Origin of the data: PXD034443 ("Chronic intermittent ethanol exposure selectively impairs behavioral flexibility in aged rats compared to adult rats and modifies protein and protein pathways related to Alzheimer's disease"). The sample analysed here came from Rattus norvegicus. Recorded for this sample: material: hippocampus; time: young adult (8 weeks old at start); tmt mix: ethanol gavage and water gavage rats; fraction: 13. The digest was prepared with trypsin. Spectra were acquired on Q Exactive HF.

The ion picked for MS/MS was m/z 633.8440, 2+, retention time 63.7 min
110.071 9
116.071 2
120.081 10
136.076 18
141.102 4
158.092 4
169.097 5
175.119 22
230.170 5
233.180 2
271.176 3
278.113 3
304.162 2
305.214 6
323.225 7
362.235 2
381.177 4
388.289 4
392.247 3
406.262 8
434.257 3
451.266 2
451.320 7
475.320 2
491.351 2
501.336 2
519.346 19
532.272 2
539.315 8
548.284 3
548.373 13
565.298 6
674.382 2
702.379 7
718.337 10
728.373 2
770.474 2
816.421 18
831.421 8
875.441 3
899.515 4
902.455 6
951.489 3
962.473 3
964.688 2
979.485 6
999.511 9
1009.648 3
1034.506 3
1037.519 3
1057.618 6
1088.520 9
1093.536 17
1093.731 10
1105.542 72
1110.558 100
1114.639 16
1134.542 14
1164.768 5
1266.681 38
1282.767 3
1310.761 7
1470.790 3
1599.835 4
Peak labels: 120.081 = Imm-F, 136.076 = Imm-Y, 158.092 = y1-NH3, 175.119 = y1, 271.176 = y2-NH3, 305.214 = intact tag, 392.247 = b1, 451.266 = y3, 539.315 = b2, 548.284 = y4-NH3, 674.382 = a3, 702.379 = b3, 728.373 = y5, 816.421 = b4, 875.441 = y6, 951.489 = a5, 979.485 = b5, 1266.681 = p
Best match: (+304.21)-SFYNYLR
Probability: 0.99
Mods: a TMTpro tag on the N-terminus | Formula: C54[13C]7H88N12[15N]2O15 | Calculated mass: 1265.6729 Da | Precursor error: +0.4 ppm | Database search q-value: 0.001 | Protein match: Dmx-like 2 (Dmxl2, F1M3W5) | Residues: 1840-1846 | Protein's organism: Rattus norvegicus | Order taken from the database: none